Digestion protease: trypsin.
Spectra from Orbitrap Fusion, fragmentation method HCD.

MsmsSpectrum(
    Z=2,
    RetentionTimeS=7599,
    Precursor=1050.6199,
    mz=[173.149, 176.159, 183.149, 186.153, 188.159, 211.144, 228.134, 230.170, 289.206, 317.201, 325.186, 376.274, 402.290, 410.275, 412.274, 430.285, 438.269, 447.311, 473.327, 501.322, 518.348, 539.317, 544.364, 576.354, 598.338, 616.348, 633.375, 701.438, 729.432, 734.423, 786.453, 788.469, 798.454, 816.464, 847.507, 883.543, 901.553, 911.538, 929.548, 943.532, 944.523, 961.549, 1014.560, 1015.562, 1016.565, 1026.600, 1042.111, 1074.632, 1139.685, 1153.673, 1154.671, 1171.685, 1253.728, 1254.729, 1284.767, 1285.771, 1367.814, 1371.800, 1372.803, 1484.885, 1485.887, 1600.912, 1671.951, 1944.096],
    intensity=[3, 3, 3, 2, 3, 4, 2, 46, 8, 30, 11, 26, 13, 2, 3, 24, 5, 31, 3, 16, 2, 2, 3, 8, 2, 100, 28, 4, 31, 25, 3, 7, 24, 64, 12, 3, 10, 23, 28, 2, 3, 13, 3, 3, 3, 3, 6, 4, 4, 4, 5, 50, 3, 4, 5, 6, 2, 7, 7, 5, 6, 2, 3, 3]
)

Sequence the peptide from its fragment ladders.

The neutral mass of the precursor (m/z 1050.6199, 2+) is 2099.225 Da.

y ladder, read from the C-terminal end, beginning with water plus a proton (19.018):
y1 376.274: +357.256 = K(+229.16)
y2 447.311: +71.037 = A
y3 576.354: +129.043 = E
y4 633.375: +57.021 = G
y5 734.423: +101.048 = T
y6 847.507: +113.084 = L/I
y7 961.549: +114.042 = N
y8 1074.632: +113.083 = L/I
y9 1171.685: +97.053 = P
y10 1284.767: +113.082 = L/I
y11 1371.800: +87.033 = S
y12 1484.885: +113.085 = L/I
What remains between the final y ion and the whole peptide (MH+)? 615.35 = residues left unassigned

b ions, from the N-terminus, starting at a proton (1.007):
b1 317.201: +316.194 = S with the terminal +229.16
b2 430.285: +113.084 = L/I
b3 501.322: +71.037 = A
b4 616.348: +115.026 = D
b5 729.432: +113.084 = L/I
b6 816.464: +87.032 = S
b7 929.548: +113.084 = L/I
b8 1026.600: +97.052 = P
b9 1139.685: +113.085 = L/I
b10 1253.728: +114.043 = N

The matching sequence is [TMT6plex]-SIADLSLPLNLTGEAK[TMT6plex], which has a calculated mass of 2099.224 Da. Telling L from I takes more than these masses.

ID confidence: near certain
Fragment matches: 183.149 (internal-LP-CO), 211.144 (internal-LP), 228.134 (internal-LN), 230.170 (tag ion), 289.206 (a1), 317.201 (b1), 325.186 (internal-PLN), 376.274 (y1), 402.290 (a2), 412.274 (b2-H2O), 430.285 (b2), 438.269 (internal-LPLN), 447.311 (y2), 473.327 (a3), 501.322 (b3), 539.317 (internal-PLNLT), 576.354 (y3), 598.338 (b4-H2O), 616.348 (b4), 633.375 (y4), 701.438 (a5), 729.432 (b5), 734.423 (y5), 788.469 (a6), 798.454 (b6-H2O), 816.464 (b6), 847.507 (y6), 901.553 (a7), 911.538 (b7-H2O), 929.548 (b7), 943.532 (y7-H2O), 944.523 (y7-NH3), 961.549 (y7), 1026.600 (b8), 1042.111 (precursor-NH3²⁺), 1074.632 (y8), 1139.685 (b9), 1153.673 (y9-H2O), 1154.671 (y9-H2O isotope), 1171.685 (y9), 1253.728 (b10), 1254.729 (b10 isotope), 1284.767 (y10), 1285.771 (y10 isotope), 1371.800 (y11), 1372.803 (y11 isotope), 1484.885 (y12), 1485.887 (y12 isotope)